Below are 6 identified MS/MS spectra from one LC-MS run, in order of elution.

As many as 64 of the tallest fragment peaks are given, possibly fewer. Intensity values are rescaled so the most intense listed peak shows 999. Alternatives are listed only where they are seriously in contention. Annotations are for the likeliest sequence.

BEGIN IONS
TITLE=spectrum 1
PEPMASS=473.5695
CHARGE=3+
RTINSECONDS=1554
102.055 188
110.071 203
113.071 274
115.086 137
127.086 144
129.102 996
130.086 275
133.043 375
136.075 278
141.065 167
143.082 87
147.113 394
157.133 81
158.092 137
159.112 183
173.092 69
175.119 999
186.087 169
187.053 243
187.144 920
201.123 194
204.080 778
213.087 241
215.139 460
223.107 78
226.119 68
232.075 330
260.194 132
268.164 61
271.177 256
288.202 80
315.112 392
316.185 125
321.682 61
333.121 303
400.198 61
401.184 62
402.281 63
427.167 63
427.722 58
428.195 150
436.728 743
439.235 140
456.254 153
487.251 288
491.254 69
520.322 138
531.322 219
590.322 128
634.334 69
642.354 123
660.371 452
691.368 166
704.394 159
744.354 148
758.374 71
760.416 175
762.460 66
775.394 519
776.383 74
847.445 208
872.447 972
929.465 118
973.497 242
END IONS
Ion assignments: 129.102 (y1-18), 872.447 (y7), 187.144 (internal TI-28), 204.080 (a2), 436.728 (y7^2), 775.394 (y6), 215.139 (internal TI), 660.371 (y5), 147.113 (y1), 315.112 (b3-18), 133.043 (a1), 232.075 (b2), 333.121 (b3), 487.251 (y8^2), 130.086 (y1-17), 973.497 (y8), 213.087 (internal PD), 531.322 (y4), 102.055 (imm. E), 428.195 (b4-18), 316.185 (internal TIT), 642.354 (y5-18), 758.374 (y6-17), 173.092 (internal AT), 402.281 (y3), 321.682 (y5-18^2), 427.722 (y7-18^2)
Candidate: C[+57.0215]ATITPDEERVK
Certainty: 99%
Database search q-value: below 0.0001

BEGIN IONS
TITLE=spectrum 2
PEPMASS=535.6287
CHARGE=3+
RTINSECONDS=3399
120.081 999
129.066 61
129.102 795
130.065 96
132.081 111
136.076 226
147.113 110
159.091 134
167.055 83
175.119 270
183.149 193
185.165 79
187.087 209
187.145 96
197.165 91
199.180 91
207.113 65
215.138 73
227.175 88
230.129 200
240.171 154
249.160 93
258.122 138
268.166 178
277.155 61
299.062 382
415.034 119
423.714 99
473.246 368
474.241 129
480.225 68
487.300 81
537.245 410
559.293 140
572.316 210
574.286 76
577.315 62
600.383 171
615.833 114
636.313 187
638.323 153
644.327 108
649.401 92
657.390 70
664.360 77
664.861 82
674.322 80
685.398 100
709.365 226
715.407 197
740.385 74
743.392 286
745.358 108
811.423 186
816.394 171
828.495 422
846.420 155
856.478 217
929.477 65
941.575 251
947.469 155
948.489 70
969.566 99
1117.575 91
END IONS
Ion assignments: 537.245 (y5), 473.246 (y5-64), 743.392 (b7), 175.119 (y1), 856.478 (b8), 572.316 (y6-64), 636.313 (y6), 644.327 (b6), 685.398 (y7-64), 969.566 (b9), 480.225 (y4)
Candidate: KTDIGEVLLVGGM[+15.9949]TR
Certainty: 99%
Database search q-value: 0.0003

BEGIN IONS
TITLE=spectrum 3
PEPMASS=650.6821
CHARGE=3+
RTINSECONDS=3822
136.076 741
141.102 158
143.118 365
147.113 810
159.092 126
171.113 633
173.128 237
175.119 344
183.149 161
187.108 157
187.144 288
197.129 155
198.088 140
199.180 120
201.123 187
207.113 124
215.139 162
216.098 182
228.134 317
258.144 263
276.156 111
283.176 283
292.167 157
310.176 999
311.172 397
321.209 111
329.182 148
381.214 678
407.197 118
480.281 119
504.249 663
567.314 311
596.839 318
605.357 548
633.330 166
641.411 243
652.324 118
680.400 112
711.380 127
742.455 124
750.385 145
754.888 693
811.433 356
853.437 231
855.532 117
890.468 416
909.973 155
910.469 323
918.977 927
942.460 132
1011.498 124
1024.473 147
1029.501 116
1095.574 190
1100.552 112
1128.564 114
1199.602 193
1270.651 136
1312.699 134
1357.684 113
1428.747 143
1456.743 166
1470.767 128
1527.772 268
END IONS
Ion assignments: 310.176 (y2), 918.977 (y17^2), 147.113 (y1), 136.076 (imm. Y), 754.888 (y13^2), 381.214 (y3), 171.113 (b2), 890.468 (y16^2), 311.172 (b4-18), 143.118 (a2), 811.433 (y14^2), 910.469 (y17-17^2), 596.839 (y10^2), 228.134 (b3), 567.314 (y5), 187.144 (internal TL-28), 258.144 (internal SVA), 173.128 (internal LS-28), 853.437 (y15-17^2), 201.123 (internal LS), 216.098 (internal GGT), 215.139 (internal TL), 187.108 (internal SV), 292.167 (y2-18), 909.973 (y17-18^2), 197.129 (internal TL-18), 329.182 (b4), 198.088 (internal GGT-18), 1270.651 (b12), 1470.767 (b14), 711.380 (y12^2), 480.281 (y4), 680.400 (y6)
Candidate: LGGTLSNDERNLLSVAYK
Certainty: 99%
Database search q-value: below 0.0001

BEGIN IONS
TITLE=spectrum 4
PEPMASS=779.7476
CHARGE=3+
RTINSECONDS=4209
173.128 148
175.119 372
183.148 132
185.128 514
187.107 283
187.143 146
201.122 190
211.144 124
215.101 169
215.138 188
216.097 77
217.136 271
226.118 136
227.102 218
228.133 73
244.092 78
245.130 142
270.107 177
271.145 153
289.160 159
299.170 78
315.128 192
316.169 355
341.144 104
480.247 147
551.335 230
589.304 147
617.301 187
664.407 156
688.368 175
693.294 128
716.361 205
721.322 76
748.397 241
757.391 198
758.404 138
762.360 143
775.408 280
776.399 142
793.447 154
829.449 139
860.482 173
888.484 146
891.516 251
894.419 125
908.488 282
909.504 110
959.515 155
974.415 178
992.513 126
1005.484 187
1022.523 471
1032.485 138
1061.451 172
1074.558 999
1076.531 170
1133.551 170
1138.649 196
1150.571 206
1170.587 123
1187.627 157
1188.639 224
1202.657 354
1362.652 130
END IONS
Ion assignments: 1074.558 (b10), 1022.523 (y8), 908.488 (y7), 775.408 (b7), 551.335 (y4), 1188.639 (b11 13C), 1150.571 (y9), 716.361 (y12-18^2), 757.391 (b7-18), 1005.484 (y8-17), 688.368 (b6), 1133.551 (y9-17), 1187.627 (b11), 664.407 (y5), 959.515 (b9), 793.447 (y6), 589.304 (b5), 888.484 (b8), 1170.587 (b11-17)
Candidate: GRVFEVSLADLQNDEITFRK
Certainty: 99%
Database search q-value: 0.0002

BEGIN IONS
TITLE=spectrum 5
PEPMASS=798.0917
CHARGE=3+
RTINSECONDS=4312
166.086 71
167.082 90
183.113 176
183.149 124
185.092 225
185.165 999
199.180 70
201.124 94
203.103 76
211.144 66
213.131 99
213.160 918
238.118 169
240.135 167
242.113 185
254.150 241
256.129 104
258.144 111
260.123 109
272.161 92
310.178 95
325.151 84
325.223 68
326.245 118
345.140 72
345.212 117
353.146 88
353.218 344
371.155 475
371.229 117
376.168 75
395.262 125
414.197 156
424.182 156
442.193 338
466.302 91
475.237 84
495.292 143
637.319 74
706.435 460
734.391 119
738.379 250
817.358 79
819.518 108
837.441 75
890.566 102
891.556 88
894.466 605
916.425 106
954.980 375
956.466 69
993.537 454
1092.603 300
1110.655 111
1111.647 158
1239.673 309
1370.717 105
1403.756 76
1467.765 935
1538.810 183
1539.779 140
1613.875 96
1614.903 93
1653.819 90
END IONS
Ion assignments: 185.165 (a2), 1467.765 (y13), 213.160 (b2), 894.466 (y8), 371.155 (internal PSAD), 993.537 (y9), 954.980 (y18^2), 442.193 (internal PSADA), 1239.673 (y11), 1092.603 (y10), 738.379 (y6), 254.150 (internal ISA-18), 185.092 (internal PS), 1538.810 (y14), 183.113 (internal IS-18), 238.118 (internal SAP-18), 495.292 (y4), 395.262 (b4-18), 734.391 (y13^2), 326.245 (b3), 1370.717 (y12), 256.129 (internal SAP), 310.178 (y2), 201.124 (internal IS), 272.161 (internal ISA), 466.302 (b5-18), 167.082 (internal PS-18), 1653.819 (y15), 475.237 (internal PMFV), 837.441 (y7), 376.168 (internal PMF), 345.140 (internal SADA)
Candidate: VIISAPSADAPMFVVGVNEGKYK
Certainty: 99%
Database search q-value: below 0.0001

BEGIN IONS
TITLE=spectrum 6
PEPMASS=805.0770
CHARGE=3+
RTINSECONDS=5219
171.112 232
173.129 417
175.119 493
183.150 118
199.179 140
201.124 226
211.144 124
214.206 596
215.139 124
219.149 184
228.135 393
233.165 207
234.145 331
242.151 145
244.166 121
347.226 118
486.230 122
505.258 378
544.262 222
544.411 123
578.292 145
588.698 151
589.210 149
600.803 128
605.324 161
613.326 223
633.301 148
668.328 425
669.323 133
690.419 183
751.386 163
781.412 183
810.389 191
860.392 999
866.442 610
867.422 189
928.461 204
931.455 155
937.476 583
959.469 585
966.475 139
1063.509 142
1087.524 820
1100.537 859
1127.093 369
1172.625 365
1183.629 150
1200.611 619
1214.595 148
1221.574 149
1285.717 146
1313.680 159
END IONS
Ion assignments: 860.392 (b7), 1100.537 (y10), 1087.524 (b9), 1200.611 (b10), 866.442 (y8), 959.469 (b8), 937.476 (y9), 173.129 (internal IS-28), 228.135 (internal VQ), 234.145 (y2), 201.124 (internal IS), 544.262 (b9^2), 605.324 (y6), 1313.680 (b11), 242.151 (internal QL), 600.803 (b10^2), 347.226 (y3)
Candidate: STDRDWVVQLLYAFNSGNISK
Certainty: 99%
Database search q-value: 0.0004

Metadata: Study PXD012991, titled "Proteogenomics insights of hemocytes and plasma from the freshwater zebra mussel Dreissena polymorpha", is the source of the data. Sample origin: Dreissena polymorpha. Digestion enzyme: trypsin. The peptides were measured on Q Exactive.